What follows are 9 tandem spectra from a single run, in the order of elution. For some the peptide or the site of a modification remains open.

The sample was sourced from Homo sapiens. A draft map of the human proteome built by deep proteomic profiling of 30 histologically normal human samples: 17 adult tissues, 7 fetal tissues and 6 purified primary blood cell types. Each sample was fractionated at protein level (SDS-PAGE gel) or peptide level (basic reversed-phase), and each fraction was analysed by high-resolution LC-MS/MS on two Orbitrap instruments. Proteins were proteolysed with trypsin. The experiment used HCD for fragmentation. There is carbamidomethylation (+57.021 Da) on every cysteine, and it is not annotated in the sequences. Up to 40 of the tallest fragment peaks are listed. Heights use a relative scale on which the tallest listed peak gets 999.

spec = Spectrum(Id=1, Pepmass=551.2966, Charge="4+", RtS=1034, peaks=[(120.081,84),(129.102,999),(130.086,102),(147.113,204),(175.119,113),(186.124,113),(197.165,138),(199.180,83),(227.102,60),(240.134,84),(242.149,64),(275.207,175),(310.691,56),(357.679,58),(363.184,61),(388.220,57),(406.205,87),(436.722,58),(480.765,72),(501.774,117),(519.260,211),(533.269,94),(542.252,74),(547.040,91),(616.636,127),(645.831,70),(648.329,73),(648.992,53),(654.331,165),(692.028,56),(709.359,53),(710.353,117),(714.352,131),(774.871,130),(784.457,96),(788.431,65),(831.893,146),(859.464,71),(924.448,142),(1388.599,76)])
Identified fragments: 129.10 [y1-H2O+], 130.09 [y1-NH3+], 147.11 [y1+], 275.21 [y2+], 547.04 [p-NH3++++], 616.64 [y15+++], 645.83 [y10++], 654.33 [y16+++], 692.03 [y17+++], 710.35 [y11++], 774.87 [y12++], 831.89 [y13++], 924.45 [y15++]
Likeliest peptide: KILGKNEETLREEEEEKK
ID confidence: 99%

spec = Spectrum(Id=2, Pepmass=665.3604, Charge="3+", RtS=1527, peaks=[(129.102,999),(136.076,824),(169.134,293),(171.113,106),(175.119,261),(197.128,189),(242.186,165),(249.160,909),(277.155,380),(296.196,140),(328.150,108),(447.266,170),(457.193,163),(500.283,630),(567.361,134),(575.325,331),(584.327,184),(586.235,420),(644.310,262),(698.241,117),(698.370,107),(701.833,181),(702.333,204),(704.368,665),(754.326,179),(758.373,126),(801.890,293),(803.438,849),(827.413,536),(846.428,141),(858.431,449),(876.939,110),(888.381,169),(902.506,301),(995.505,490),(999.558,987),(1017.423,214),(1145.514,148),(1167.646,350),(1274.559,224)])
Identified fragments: 169.13 [int. PV-CO], 175.12 [y1+], 197.13 [int. PV], 242.19 [b2+], 296.20 [int. PVV], 328.15 [int. PTE], 447.27 [y4+], 457.19 [int. PTEE], 500.28 [y9++], 575.33 [y5+], 584.33 [y11++], 586.24 [int. PTEEE], 698.37 [b6+], 704.37 [y6+], 803.44 [y7+], 827.41 [b7+], 846.43 [b16++], 876.94 [y16++], 902.51 [y8+], 995.51 [b9+], 999.56 [y9+], 1167.65 [y11+]
Likeliest peptide: KLPTEEEPAPVVEQSGKR
ID confidence: 90%

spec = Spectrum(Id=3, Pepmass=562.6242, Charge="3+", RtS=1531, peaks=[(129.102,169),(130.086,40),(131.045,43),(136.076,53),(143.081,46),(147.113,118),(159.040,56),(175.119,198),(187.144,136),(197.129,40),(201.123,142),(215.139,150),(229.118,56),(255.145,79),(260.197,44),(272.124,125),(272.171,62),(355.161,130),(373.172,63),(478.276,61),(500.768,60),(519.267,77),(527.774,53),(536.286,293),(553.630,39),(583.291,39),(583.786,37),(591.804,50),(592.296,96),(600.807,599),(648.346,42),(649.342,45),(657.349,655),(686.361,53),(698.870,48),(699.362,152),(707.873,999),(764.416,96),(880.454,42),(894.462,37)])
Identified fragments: 131.05 [a1+], 159.04 [b1+], 175.12 [y1+], 187.14 [int. IT-CO], 197.13 [int. IT-H2O], 215.14 [int. IT], 255.15 [y2-NH3+], 272.12 [b2+], 272.17 [y2+], 355.16 [b3-H2O+], 373.17 [b3+], 500.77 [y8++], 527.77 [y9-NH3++], 536.29 [y9++], 591.80 [y10-H2O++], 592.30 [y10-NH3++], 600.81 [y10++], 648.35 [y11-H2O++], 657.35 [y11++], 698.87 [y12-H2O++], 699.36 [y12-NH3++], 707.87 [y12++], 764.42 [y13++]
Likeliest peptide: [Carbamyl]-DITLEASRENNKPR
ID confidence: 99%

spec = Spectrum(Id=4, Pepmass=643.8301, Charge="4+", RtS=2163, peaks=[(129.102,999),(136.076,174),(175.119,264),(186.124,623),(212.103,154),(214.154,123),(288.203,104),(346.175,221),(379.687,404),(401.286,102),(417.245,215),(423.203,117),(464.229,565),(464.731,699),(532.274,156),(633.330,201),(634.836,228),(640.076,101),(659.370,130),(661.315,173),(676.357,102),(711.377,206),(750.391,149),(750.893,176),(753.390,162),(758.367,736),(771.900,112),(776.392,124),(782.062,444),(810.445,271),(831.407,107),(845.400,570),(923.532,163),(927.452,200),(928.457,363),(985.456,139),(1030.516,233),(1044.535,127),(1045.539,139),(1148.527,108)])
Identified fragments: 175.12 [y1+], 212.10 [b2-NH3+], 379.69 [y6++], 417.25 [y3+], 423.20 [y7++], 532.27 [y4+], 661.32 [y5+], 676.36 [y18+++], 758.37 [y6+], 771.90 [b14++], 782.06 [y21+++], 845.40 [y7+]
Likeliest peptide: [Carbamyl]-GKSTEEARKELQAAGKSPEDLER
ID confidence: 98%

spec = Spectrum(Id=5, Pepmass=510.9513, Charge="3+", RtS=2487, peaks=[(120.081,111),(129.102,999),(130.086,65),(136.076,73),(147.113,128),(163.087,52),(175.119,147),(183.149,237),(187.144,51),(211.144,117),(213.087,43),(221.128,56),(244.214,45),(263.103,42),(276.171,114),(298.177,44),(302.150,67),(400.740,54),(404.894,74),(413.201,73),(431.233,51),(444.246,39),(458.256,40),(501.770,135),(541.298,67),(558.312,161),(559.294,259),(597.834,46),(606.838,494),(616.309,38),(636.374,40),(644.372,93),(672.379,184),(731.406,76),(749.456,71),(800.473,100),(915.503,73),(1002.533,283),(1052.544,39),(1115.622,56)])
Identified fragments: 120.08 [imm F], 163.09 [a1+], 175.12 [y1+], 183.15 [int. PL-CO], 211.14 [int. PL], 298.18 [int. PLS], 302.15 [b2-NH3+], 400.74 [y6++], 404.89 [y10+++], 413.20 [int. PLSD], 431.23 [y3+], 444.25 [int. LSDK], 458.26 [y7++], 501.77 [y8++], 541.30 [int. PLSDK], 558.31 [y9++], 559.29 [y4+], 597.83 [y10-H2O++], 606.84 [y10++], 672.38 [y5+], 800.47 [y6+], 915.50 [y7+], 1002.53 [y8+], 1115.62 [y9+]
Likeliest peptide: [Carbamyl]-FKPLSDKIQQQR
ID confidence: 99%

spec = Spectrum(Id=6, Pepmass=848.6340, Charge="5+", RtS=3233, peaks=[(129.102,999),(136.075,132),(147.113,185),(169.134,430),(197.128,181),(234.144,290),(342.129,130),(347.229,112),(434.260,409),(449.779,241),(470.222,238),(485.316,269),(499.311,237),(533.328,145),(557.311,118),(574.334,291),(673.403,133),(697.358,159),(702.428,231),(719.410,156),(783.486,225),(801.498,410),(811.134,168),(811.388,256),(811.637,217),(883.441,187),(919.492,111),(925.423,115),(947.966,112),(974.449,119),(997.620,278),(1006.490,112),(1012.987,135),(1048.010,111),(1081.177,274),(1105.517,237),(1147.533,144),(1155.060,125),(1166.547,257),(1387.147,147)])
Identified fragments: 129.10 [y1-H2O+], 136.08 [imm Y], 147.11 [y1+], 169.13 [int. VP-CO], 197.13 [int. VP], 234.14 [y2+], 342.13 [int. PED], 347.23 [y3+], 434.26 [y4+], 449.78 [b8++], 470.22 [int. PEDK], 499.31 [b9++], 533.33 [y5+], 557.31 [b5-NH3+], 574.33 [b5+], 697.36 [y12++], 702.43 [b6+], 719.41 [y6+], 783.49 [b7-H2O+], 801.50 [b7+], 883.44 [y15++], 919.49 [y8+], 947.97 [y16++], 997.62 [b9+], 1048.01 [y18++], 1081.18 [y28+++], 1105.52 [y19++], 1155.06 [y20++], 1166.55 [y10+]
Likeliest peptide: KFNALKVPVPEDKYTAQVDAEEKEDVKSCAEWVSLSK as its M+1 isotope
ID confidence: 90%

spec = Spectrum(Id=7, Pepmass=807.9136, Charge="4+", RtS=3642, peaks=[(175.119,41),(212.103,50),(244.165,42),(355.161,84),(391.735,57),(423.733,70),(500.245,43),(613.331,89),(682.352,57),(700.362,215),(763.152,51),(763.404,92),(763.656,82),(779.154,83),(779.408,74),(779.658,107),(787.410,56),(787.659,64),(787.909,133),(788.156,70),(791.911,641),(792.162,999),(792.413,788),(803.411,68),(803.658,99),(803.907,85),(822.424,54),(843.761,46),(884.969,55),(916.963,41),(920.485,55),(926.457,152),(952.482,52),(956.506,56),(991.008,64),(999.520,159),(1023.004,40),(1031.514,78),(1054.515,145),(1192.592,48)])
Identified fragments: 175.12 [y1+], 355.16 [int. PEQ], 391.74 [y7-CH4SO++], 423.73 [y7++], 500.25 [b4+], 613.33 [b5+], 682.35 [b6-H2O+], 700.36 [b6+], 779.15 [y28++++], 779.41 [b7-H2O+], 791.91 [p-CH4SO++++], 792.16 [p-CH4SO++++ isotope], 792.41 [p-CH4SO++++ 2nd isotope], 803.41 [p-H2O++++], 803.66 [p-NH3++++], 803.91 [p-NH3++++ isotope], 843.76 [y23+++], 884.97 [y16-CH4SO++], 916.96 [y16++], 920.49 [y17-CH4SO++], 926.46 [b8+], 952.48 [y17++], 999.52 [y19-CH4SO++], 1023.00 [y19-NH3++], 1031.51 [y19++], 1054.52 [b9+]
Likeliest peptide: DRVEISPEQLSAASTEAERLAELTGRPM[Oxidation]R
ID confidence: 90%

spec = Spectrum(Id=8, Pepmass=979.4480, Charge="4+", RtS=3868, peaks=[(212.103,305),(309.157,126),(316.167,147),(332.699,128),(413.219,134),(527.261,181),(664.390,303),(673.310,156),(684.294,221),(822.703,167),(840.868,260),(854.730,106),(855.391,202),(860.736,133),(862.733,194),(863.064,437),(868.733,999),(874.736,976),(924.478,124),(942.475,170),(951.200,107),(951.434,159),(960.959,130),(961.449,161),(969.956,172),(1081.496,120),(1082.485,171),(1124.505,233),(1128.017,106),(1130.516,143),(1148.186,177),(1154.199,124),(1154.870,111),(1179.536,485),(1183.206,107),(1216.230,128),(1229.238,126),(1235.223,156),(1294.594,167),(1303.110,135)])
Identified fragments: 212.10 [b3+], 309.16 [b4+], 316.17 [int. PFA], 332.70 [y5++], 413.22 [int. PPFA], 527.26 [b6+], 664.39 [y5+], 684.29 [int. PRDAED], 874.74 [y22+++], 924.48 [y7-H2O+], 942.48 [y7+], 960.96 [y16-H2O++], 961.45 [y16-NH3++], 969.96 [y16++], 1235.22 [y31+++]
Likeliest peptide: GGPPFAFVEFEDPRDAEDAVYGRDGYDYDGYRLR
ID confidence: 60%
Other possibilities: another sequence or form, probability 40%

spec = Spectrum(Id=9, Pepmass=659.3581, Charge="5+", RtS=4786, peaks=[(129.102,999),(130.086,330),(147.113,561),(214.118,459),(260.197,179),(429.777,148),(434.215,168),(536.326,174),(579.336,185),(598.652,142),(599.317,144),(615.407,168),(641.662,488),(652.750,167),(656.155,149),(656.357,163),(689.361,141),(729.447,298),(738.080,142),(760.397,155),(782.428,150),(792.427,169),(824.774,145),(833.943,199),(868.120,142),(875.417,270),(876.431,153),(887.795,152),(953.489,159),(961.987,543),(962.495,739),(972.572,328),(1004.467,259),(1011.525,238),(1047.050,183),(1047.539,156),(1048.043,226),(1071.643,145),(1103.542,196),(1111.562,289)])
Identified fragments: 129.10 [y1-H2O+], 130.09 [y1-NH3+], 147.11 [y1+], 260.20 [y2+], 434.22 [b4-NH3+], 536.33 [y9++], 579.34 [b5+], 598.65 [b15+++], 615.41 [y5+], 641.66 [b16+++], 729.45 [y6+], 738.08 [y19+++], 824.77 [y21+++], 953.49 [b16-NH3++], 961.99 [b16++], 962.50 [b16++ isotope], 972.57 [y8+], 1011.53 [b17++], 1047.05 [b18++], 1071.64 [y9+], 1111.56 [b19++]
Likeliest peptide: KGHQKLEEMVTRLDQEVAEVDKNIELLK
ID confidence: 90%